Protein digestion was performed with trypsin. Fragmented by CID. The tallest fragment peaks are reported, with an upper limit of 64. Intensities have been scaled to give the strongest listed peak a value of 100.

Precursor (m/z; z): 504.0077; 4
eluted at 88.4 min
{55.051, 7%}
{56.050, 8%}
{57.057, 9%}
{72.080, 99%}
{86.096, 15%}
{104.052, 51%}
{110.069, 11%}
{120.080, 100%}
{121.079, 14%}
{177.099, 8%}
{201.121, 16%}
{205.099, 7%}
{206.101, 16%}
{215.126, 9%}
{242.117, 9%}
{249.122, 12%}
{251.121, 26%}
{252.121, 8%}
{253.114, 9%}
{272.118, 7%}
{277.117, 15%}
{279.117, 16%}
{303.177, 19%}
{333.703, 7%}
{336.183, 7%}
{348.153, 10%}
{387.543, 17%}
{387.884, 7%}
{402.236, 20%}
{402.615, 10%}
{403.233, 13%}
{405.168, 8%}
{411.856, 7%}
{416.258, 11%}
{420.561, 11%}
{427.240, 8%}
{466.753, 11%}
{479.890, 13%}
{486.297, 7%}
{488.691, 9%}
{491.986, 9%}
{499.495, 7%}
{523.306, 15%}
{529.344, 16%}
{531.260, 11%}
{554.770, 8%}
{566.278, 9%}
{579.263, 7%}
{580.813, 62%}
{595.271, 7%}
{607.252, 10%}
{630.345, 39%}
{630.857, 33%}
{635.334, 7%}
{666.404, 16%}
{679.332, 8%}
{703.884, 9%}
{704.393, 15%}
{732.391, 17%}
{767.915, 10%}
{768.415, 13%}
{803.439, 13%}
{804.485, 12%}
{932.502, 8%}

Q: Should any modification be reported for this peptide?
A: No, nothing to report.

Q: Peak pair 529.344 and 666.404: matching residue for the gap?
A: Observed difference: 137.060. Matching residue: histidine (H). Residue mass: 137.059.

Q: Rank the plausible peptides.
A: MFEAAGFVDIEHHILQR
Conf.: 99%

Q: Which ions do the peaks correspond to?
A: immonium V 72.080, immonium L/I 86.096, immonium M 104.052, immonium H 110.069, immonium F 120.080, internal FE-CO 249.122, a2 251.121, internal FE 277.117, b2 279.117, y2 303.177, y5(2+) 333.703, internal FEA 348.153, y9(3+) 387.543, y6(2+) 402.236, y3 416.258, y10(3+) 420.561, y7(2+) 466.753, precursor-H2O(4+) 499.495, y8(2+) 523.306, y4 529.344, a6 579.263, y9(2+) 580.813, b6 607.252, y10(2+) 630.345, y5 666.404, y11(2+) 703.884, y12(2+) 732.391, y13(2+) 767.915, y13(2+)+i 768.415, y14(2+) 803.439, y7 932.502

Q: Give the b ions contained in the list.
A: b2 and b6.

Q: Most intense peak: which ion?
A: Peak at m/z 120.080, assigned immonium F: the immonium ion of phenylalanine.